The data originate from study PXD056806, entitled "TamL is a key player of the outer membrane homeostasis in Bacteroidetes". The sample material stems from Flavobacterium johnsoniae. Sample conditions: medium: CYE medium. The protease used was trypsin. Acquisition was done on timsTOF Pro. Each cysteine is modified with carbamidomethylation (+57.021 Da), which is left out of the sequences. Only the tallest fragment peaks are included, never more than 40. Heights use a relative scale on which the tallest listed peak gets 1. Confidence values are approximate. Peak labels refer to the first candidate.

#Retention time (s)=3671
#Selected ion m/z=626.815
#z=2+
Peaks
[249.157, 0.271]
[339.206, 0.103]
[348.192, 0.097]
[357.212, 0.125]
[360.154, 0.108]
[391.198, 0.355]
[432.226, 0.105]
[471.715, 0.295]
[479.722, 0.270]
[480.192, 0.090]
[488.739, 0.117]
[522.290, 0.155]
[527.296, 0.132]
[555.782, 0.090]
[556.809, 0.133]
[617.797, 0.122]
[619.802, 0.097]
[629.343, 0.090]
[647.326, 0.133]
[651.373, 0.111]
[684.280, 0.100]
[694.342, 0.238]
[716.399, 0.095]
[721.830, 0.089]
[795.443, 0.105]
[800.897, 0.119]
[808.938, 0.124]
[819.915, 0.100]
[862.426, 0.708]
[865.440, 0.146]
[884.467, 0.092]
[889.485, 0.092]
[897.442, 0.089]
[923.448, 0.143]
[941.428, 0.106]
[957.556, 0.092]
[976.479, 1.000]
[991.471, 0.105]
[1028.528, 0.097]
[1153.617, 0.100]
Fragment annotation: a2+ at 249.157, b3+ at 391.198, y9++ at 488.739, y4+ at 522.290, parent-H2O++ at 617.797, y6+ at 694.342, y8+ at 862.426, b9-H2O+ at 941.428, y9+ at 976.479
Top candidate: YLNPAGDLDFK [fair, 70%]
Precursor neutral mass: 1251.615 Da